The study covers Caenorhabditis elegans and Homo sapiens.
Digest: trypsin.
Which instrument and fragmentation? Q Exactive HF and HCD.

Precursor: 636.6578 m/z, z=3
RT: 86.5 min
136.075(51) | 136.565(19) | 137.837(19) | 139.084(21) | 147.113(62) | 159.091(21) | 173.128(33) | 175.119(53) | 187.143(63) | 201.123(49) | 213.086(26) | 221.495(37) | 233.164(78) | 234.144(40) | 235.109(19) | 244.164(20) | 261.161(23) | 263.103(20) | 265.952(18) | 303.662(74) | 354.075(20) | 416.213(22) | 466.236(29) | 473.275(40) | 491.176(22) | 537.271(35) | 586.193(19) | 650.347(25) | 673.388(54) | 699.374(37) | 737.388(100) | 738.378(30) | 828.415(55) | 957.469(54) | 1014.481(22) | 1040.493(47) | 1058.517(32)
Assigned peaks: {"y1+": 147.11, "y4+": 466.24, "y5+": 537.27, "y6+": 650.35, "y7+": 737.39, "b6+": 699.37, "b7+": 828.42, "b8+": 957.47, "b9+": 1058.52, "y5-CH4SO+": 473.28, "y7-CH4SO+": 673.39, "b9-H2O+": 1040.49}
Ranked matches:
* NSDRLIEETISIAM[Oxidation]ATK (90%)
Formula: C79H138N22O30S
Calculated monoisotopic mass: 1906.9670 Da
Mass error: -8.1 ppm
Taxon: Homo sapiens